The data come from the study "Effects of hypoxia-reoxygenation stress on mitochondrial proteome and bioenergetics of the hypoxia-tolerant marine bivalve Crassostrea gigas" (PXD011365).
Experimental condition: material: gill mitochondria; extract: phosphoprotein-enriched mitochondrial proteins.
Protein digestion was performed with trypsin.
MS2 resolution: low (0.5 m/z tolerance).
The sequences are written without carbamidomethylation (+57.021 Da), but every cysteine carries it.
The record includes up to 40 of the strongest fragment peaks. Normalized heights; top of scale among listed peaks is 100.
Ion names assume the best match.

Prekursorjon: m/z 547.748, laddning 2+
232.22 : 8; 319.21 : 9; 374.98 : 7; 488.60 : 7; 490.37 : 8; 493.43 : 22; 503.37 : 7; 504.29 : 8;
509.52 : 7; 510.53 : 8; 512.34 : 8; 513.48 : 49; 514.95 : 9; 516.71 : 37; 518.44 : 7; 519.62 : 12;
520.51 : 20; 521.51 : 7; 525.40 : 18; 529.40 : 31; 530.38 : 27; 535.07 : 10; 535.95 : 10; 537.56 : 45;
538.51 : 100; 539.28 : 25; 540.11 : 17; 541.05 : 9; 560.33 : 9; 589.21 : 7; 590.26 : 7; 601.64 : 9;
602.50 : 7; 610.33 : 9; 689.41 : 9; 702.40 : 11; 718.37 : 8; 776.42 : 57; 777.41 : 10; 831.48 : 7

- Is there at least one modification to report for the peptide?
  No, nothing to report.

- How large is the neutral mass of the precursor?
  1093.481 Da = 2 × (m/z − 1.00728).

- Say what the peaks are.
  538.51 is prec-H2O²⁺, 776.42 is y8, 702.40 is y7-NH3, 777.41 is y8 iso1, 319.21 is b3 or y3, 232.22 is y2, 504.29 is y10²⁺

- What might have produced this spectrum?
  SCAGVTEASGR
P(correct): 95%